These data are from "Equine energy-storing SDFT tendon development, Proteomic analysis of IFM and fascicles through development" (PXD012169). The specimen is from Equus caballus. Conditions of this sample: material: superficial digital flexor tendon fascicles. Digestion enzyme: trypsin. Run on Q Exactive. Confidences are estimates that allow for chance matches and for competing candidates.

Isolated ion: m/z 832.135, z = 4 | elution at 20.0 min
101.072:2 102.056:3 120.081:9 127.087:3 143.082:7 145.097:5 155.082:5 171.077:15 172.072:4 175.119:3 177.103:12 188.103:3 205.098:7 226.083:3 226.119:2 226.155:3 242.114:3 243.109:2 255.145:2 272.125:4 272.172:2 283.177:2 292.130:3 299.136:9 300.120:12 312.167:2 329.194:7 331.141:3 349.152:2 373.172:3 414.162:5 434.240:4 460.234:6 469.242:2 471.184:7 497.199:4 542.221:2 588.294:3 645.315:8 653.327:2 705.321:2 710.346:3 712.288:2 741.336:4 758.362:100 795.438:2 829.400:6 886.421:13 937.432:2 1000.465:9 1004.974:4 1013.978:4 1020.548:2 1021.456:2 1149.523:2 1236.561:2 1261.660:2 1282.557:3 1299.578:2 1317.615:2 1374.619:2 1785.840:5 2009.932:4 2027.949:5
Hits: unknown
Precursor neutral mass: 3324.511 Da